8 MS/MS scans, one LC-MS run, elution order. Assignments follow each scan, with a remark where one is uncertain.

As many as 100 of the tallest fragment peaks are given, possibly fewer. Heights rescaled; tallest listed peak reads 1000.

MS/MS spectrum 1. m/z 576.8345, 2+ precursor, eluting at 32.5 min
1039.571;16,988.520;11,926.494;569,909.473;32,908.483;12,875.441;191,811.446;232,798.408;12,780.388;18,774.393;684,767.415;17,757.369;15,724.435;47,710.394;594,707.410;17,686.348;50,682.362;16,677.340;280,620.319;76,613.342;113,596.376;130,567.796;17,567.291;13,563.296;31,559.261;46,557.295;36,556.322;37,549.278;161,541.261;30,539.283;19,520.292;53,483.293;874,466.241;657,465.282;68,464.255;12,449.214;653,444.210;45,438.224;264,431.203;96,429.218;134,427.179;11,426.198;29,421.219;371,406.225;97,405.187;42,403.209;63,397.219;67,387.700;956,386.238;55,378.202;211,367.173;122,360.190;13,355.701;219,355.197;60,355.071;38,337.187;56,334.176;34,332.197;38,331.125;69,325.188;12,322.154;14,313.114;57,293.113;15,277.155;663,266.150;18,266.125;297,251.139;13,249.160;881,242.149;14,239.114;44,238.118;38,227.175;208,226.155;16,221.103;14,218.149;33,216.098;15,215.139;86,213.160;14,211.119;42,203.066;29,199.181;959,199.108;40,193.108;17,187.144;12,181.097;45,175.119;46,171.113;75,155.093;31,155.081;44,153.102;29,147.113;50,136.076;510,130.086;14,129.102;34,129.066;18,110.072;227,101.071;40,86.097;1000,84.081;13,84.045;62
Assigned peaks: 147.113 = y1 | 218.149 = y2 | 386.238 = y4 | 483.293 = y5 | 242.149 = y5++ | 596.376 = y6 | 724.435 = y7 | 926.494 = y9 | 1039.571 = y10 | 520.292 = y10++ | 227.175 = b2 | 557.295 = b5 | 129.102 = y1-H2O | 130.086 = y1-NH3 | 707.410 = y7-NH3 | 908.483 = y9-H2O | 909.473 = y9-NH3 | 539.283 = b5-H2O | 199.181 = a2 | 266.150 = internal PPA | 313.114 = internal N[+0.9840]SQ-H2O | 331.125 = internal N[+0.9840]SQ | 337.187 = internal PPAA | 444.210 = internal IN[+0.9840]SQ | 84.045 = imm. Q-NH3 | 84.081 = imm. K-NH3 | 86.097 = imm. L/I | 101.071 = imm. Q
What it could be: {"LIN[+0.9840]SQLPPAAK": "98%"}
Explained intensity: 31%; Backbone bonds with an ion: 8 of 10; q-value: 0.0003; Organism: Synechocystis sp.

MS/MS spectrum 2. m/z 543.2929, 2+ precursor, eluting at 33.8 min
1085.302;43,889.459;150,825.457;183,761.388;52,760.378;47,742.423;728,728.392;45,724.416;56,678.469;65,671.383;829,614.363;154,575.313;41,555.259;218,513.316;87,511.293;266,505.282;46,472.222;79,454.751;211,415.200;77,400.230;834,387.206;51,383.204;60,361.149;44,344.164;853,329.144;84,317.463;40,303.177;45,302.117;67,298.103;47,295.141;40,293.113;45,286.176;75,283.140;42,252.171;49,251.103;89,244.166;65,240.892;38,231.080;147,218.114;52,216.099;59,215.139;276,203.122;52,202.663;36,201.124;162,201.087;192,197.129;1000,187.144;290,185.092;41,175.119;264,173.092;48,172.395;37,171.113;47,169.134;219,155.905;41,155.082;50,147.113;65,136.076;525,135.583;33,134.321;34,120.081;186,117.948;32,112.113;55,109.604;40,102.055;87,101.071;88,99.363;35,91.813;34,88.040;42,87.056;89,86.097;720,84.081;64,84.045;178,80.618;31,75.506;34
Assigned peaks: 175.119 = y1 | 303.177 = y3 | 400.230 = y4 | 513.316 = y5 | 614.363 = y6 | 671.383 = y7 | 742.423 = y8 | 889.459 = y9 | 197.129 = b2 | 344.164 = b3 | 415.200 = b4 | 472.222 = b5 | 383.204 = y4-NH3 | 724.416 = y8-H2O | 825.457 = y9-CH4SO | 555.259 = b6-H2O | 112.113 = a1 | 169.134 = a2 | 387.206 = a4 | 511.293 = parent-CH4SO++ | 155.082 = internal PG | 187.144 = internal TI-CO | 215.139 = internal TI | 86.097 = imm. L/I
What it could be: {"[+26.0157]-LGM[+15.9949]AGTIPGAR": "90%"}
Explained intensity: 67%; Backbone bonds with an ion: 8 of 10; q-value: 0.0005; Organism: Synechocystis sp.

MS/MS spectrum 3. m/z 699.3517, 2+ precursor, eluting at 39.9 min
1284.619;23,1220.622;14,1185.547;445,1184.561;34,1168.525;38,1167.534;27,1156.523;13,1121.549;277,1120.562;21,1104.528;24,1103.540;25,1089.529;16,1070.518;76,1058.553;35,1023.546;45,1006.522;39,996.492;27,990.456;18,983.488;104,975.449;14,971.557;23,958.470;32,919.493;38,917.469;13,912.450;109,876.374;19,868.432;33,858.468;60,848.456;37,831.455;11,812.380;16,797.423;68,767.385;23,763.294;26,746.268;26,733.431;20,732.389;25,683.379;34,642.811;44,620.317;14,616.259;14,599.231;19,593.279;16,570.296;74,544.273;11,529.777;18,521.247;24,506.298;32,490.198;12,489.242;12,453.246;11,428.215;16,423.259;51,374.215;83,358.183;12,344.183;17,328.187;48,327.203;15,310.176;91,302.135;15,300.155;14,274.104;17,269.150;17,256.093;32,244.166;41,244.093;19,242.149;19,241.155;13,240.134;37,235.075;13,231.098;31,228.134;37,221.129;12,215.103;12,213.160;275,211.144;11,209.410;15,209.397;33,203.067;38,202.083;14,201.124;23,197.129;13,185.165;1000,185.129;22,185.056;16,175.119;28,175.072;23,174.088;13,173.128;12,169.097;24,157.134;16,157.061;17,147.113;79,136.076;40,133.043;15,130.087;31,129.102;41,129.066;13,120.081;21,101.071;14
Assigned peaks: 147.113 = y1 | 310.176 = y2 | 423.259 = y3 | 570.296 = y4 | 683.379 = y5 | 797.423 = y6 | 912.450 = y7 | 983.488 = y8 | 1070.518 = y9 | 1185.547 = y10 | 593.279 = y10++ | 1284.619 = y11 | 642.811 = y11++ | 213.160 = b2 | 328.187 = b3 | 975.449 = b9 | 129.102 = y1-H2O | 130.087 = y1-NH3 | 506.298 = y4-CH4SO | 848.456 = y7-CH4SO | 919.493 = y8-CH4SO | 1006.522 = y9-CH4SO | 1121.549 = y10-CH4SO | 1167.534 = y10-H2O | 1168.525 = y10-NH3 | 1220.622 = y11-CH4SO | 185.165 = a2 | 175.072 = internal N[+0.9840]S-CO | 185.056 = internal N[+0.9840]S-H2O | 203.067 = internal N[+0.9840]S | 215.103 = internal VN[+0.9840] | 228.134 = internal NL | 256.093 = internal N[+0.9840]SA-H2O | 274.104 = internal N[+0.9840]SA | 302.135 = internal VN[+0.9840]S | 490.198 = internal DNLM[+15.9949] | 136.076 = imm. Y
What it could be: {"LVN[+0.9840]SADNLM[+15.9949]IYK": "99%"}
Explained intensity: 71%; Backbone bonds with an ion: 11 of 11; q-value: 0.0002; Organism: Synechocystis sp.

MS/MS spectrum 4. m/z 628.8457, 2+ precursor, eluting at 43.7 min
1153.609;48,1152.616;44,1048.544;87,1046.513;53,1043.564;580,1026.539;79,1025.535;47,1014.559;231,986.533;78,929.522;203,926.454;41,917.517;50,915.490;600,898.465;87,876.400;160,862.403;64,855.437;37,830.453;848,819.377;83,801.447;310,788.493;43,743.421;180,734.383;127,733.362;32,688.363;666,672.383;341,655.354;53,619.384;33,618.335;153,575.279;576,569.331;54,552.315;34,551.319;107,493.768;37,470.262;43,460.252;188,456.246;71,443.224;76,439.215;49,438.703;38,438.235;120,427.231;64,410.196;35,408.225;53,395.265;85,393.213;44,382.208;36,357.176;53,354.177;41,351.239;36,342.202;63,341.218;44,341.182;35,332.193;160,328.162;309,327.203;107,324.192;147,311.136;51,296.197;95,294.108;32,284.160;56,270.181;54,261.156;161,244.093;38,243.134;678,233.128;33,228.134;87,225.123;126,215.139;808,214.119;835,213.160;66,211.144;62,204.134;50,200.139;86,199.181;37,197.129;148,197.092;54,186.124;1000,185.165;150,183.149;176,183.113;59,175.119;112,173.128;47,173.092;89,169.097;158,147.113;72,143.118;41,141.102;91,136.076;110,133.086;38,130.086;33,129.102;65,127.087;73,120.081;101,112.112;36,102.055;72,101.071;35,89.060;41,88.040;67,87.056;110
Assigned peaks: 147.113 = y1 | 204.134 = y2 | 261.156 = y3 | 332.193 = y4 | 460.252 = y5 | 575.279 = y6 | 688.363 = y7 | 801.447 = y8 | 915.490 = y9 | 1014.559 = y10 | 243.134 = b2 | 342.202 = b3 | 456.246 = b4 | 569.331 = b5 | 129.102 = y1-H2O | 130.086 = y1-NH3 | 186.124 = y2-H2O | 443.224 = y5-NH3 | 898.465 = y9-NH3 | 225.123 = b2-H2O | 324.192 = b3-H2O | 438.235 = b4-H2O | 439.215 = b4-NH3 | 551.319 = b5-H2O | 102.055 = a1 | 215.139 = a2 | 327.203 = internal LVN | 341.218 = internal NLI | 357.176 = internal IN[+0.9840]Q | 470.262 = internal LIN[+0.9840]Q | 87.056 = imm. N | 101.071 = imm. Q
What it could be: {"ELVNLIN[+0.9840]QAGGK": "99%"}
Explained intensity: 48%; Backbone bonds with an ion: 10 of 11; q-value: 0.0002; Organism: Synechocystis sp.

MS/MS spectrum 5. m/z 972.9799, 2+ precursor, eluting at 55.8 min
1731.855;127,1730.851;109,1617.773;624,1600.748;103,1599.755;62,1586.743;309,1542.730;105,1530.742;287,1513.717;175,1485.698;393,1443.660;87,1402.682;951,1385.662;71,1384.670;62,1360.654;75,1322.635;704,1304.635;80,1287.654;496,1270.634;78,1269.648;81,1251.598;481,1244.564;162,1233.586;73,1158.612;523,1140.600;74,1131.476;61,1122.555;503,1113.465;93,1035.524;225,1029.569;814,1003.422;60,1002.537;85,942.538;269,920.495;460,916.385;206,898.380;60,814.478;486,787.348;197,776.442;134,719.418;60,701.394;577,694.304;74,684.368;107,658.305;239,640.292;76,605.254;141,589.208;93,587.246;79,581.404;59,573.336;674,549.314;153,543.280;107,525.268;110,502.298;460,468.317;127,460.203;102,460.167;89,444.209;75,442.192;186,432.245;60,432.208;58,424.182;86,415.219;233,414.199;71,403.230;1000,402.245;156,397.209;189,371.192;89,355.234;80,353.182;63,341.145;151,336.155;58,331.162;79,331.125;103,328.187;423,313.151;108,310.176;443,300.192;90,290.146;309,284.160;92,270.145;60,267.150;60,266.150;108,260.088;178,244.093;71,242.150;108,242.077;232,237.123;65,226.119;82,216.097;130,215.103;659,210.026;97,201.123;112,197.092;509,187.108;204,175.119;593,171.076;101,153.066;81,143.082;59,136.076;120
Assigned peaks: 175.119 = y1 | 290.146 = y2 | 403.230 = y3 | 502.298 = y4 | 573.336 = y5 | 701.394 = y6 | 814.478 = y7 | 942.538 = y8 | 1029.569 = y9 | 1158.612 = y10 | 1287.654 = y11 | 1402.682 = y12 | 1530.742 = y13 | 1617.773 = y14 | 1730.851 = y15 | 215.103 = b2 | 328.187 = b3 | 415.219 = b4 | 543.280 = b5 | 658.305 = b6 | 787.348 = b7 | 916.385 = b8 | 1003.422 = b9 | 1131.476 = b10 | 1244.564 = b11 | 1443.660 = b13 | 1542.730 = b14 | 684.368 = y6-NH3 | 1140.600 = y10-H2O | 1269.648 = y11-H2O | 1270.634 = y11-NH3 | 1384.670 = y12-H2O | 1385.662 = y12-NH3 | 1513.717 = y13-NH3 | 1599.755 = y14-H2O | 1600.748 = y14-NH3 | 197.092 = b2-H2O | 310.176 = b3-H2O | 397.209 = b4-H2O | 525.268 = b5-H2O | 640.292 = b6-H2O | 898.380 = b8-H2O | 1113.465 = b10-H2O | 187.108 = a2 | 300.192 = a3 | 201.123 = internal SL | 216.097 = internal SQ | 242.150 = internal QL | 244.093 = internal QD | 331.125 = internal SQD | 444.209 = internal LSQD | 460.167 = internal SQDE | 1731.855 = y15 13C
What it could be: {"[+26.0157]-TSLSQDEESQLQAVLDR": "80%"}

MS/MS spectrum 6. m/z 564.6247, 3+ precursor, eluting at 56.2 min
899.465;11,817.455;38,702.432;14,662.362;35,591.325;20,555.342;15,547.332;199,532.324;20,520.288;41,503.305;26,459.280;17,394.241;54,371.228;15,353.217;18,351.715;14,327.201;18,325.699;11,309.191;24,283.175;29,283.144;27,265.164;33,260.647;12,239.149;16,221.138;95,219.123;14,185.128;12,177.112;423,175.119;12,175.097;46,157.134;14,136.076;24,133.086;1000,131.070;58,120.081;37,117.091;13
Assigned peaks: 175.119 = y1 | 520.288 = y4 | 260.647 = y4++ | 591.325 = y5 | 662.362 = y6 | 185.128 = b2 | 899.465 = b9 | 394.241 = b4-H2O | 157.134 = a2 | 120.081 = imm. F
What it could be: {"ALVQN[+0.9840]MVAAMAAPTFR": "80%", "ALVQ[+0.9840]NMVAAMAAPTFR": "10%"}
Organism: Synechocystis sp.

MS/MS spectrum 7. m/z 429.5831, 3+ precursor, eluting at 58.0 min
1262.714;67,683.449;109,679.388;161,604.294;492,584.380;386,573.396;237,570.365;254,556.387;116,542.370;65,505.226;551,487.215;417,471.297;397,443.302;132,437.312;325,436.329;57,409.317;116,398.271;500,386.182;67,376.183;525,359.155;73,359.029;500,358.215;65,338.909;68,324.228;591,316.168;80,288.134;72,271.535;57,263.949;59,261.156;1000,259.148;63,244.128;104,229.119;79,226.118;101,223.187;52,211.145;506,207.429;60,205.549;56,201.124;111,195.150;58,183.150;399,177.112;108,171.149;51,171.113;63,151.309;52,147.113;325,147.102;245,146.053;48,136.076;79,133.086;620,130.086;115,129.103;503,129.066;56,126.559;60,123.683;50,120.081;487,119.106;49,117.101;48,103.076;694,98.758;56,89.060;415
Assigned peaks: 147.113 = y1 | 261.156 = y2 | 376.183 = y3 | 505.226 = y4 | 604.294 = y5 | 211.145 = b2 | 324.228 = b3 | 437.312 = b4 | 584.380 = b5 | 683.449 = b6 | 129.103 = y1-H2O | 130.086 = y1-NH3 | 244.128 = y2-NH3 | 359.155 = y3-NH3 | 487.215 = y4-H2O | 183.150 = a2 | 409.317 = a4 | 556.387 = a5 | 201.124 = internal VE-CO | 229.119 = internal VE | 471.297 = internal PILF | 570.365 = internal PILFV | 120.081 = imm. F
What it could be: {"LPILFVVEN[+0.9840]NK": "95%"}
Explained intensity: 60%; Backbone bonds with an ion: 9 of 10; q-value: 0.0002; Organism: Synechocystis sp.

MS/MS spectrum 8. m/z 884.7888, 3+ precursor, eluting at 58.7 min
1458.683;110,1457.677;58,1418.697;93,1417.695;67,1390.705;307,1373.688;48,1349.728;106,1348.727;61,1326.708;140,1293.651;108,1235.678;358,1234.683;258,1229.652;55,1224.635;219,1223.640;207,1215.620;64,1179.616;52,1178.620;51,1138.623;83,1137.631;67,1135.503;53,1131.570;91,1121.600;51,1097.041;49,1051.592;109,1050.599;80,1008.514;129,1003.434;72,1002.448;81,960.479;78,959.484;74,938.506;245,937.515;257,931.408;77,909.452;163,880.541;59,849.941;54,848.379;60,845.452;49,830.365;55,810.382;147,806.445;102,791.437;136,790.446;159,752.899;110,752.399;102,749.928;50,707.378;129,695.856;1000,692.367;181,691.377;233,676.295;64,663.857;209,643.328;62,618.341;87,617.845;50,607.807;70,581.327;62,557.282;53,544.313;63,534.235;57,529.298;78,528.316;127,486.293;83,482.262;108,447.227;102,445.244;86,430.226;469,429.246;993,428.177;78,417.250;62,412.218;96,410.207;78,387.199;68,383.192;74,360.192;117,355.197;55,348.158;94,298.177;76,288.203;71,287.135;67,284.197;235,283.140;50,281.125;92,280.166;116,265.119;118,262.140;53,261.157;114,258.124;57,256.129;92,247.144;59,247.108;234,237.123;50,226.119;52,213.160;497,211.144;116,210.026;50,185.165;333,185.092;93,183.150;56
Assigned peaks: 261.157 = y2 | 429.246 = y4 | 528.316 = y5 | 691.377 = y6 | 790.446 = y7 | 937.515 = y8 | 1050.599 = y9 | 1137.631 = y10 | 1234.683 = y11 | 617.845 = y11++ | 213.160 = b2 | 284.197 = b3 | 959.484 = b9 | 1131.570 = b11 | 412.218 = y4-NH3 | 752.399 = y14-H2O++ | 185.165 = a2 | 256.129 = internal APS | 280.166 = internal PSL-H2O | 283.140 = internal PAN | 298.177 = internal PSL | 355.197 = internal VAPS | 360.192 = internal YVP | 410.207 = internal FVY | 428.177 = internal PSQD | 445.244 = internal PSLF | 544.313 = internal PSLFV | 676.295 = internal PSQDTF | 707.378 = internal PSLFVY | 752.899 = y14-H2O++ 13C | 960.479 = b9 13C | 1235.678 = y11 13C
What it could be: {"IVAPSQDTFTATAN[+0.9840]PSLFVYVPANK": "75%", "IVAPSQDTFTATANPSLFVYVPANK as its M+1 isotope": "5%"}

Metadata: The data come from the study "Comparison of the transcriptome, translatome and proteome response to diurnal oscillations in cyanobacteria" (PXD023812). Biological source: Synechocystis sp. PCC 6803 substr. GT-I. The study asks why oscillating transcription under day-night cycles does not translate into oscillating protein levels in cyanobacteria. Synechocystis sp. PCC 6803 was grown in a turbidostat photobioreactor under an artificial sinusoidal day-night light regime and sampled at five diurnal time points in duplicate. The runs are the shotgun proteomics layer of a transcriptome, translatome and proteome comparison. Experimental condition: strain: PCC 6803 substrain GT-I; material: cells; medium: BG-11; setting: turbidostat photobioreactor, artificial day-night light regime, 7% CO2. The peptides result from digestion with trypsin. Data were collected with HCD fragmentation on Q Exactive HF.